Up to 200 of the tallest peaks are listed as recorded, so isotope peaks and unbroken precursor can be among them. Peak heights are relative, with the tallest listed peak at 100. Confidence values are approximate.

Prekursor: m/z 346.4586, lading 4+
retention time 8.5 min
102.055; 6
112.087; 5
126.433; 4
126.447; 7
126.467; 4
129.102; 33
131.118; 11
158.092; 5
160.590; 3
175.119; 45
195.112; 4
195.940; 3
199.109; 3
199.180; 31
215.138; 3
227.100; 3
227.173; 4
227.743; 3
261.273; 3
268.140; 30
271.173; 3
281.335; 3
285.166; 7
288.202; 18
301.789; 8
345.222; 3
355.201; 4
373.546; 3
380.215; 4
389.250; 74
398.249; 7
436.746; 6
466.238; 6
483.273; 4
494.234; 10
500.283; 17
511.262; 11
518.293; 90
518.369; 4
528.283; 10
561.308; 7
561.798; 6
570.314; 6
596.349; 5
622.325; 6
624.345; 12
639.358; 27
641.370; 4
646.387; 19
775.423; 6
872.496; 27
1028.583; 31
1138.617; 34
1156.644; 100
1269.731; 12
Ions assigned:
102.055  immonium E
112.087  immonium R-NH3
158.092  y1-NH3
175.119  y1
199.109  int. PE-CO
199.180  a2
215.138  int. TI
227.100  int. PE
227.173  b2
271.173  y2-NH3
285.166  int. QR
288.202  y2
389.250  y3
398.249  int. LQR
436.746  y7^2
500.283  y4-H2O
511.262  int. QRPE
518.293  y4
570.314  y9-NH3^2
646.387  y5
775.423  y6
1028.583  y8
1156.644  y9
1269.731  y10
Candidate sequences:
* ILQRPEKETIR (0.99)
Precursor mass error: +0.8 ppm; Backbone bonds with an ion: 10 of 10; Protein: 5-oxoprolinase (SMACR_03136, A0A8S8ZXX1); Location: 182-192; Order not shown by the fragments: none

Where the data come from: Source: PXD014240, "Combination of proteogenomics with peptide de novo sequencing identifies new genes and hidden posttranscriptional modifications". The sample is from Sordaria macrospora. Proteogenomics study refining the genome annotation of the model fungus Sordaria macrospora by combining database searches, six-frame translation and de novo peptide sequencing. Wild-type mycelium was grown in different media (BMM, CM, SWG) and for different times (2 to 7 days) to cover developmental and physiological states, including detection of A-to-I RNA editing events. Conditions of this sample: strain: R19027 (wild type); genotype: wild type; genome: PRJNA391581; material: mycelium; time: 7 days; medium: BMM liquid medium; method: trypsin digestion, pH 8. The protein sample was treated with trypsin for digestion.